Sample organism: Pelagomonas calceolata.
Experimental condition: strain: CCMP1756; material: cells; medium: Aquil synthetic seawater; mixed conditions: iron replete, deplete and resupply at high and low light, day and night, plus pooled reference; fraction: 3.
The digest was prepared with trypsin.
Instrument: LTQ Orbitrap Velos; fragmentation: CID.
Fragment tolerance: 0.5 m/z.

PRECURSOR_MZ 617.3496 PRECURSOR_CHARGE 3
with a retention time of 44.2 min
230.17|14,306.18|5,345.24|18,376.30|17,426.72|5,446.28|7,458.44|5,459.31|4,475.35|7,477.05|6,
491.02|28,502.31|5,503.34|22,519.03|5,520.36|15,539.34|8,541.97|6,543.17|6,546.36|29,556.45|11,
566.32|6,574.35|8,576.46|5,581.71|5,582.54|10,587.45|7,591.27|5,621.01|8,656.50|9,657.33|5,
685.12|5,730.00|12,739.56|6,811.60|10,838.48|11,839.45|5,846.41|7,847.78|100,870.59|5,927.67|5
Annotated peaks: 376.30 y(1), 491.02 b(4) 2+, 539.34 y(2), 556.45 b(5) 2+, 621.01 b(6) 2+, 656.50 b(7) 2+, 739.56 y(4), 870.59 y(5)
Suggested sequence: [TMT6plex]-YK[TMT6plex]TEMEAYK[TMT6plex] [99%]
PTMs: a TMT 6/10/11-plex tag on the N-terminus, a TMT 6/10/11-plex tag on K2 and a TMT 6/10/11-plex tag on K9
Chemical formula: C76[13C]12H139N14[15N]3O23S
Monoisotopic mass: 1849.0264 Da
Bonds covered: 5 of 8
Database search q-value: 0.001
Residues whose order the peaks leave open: Y1-E4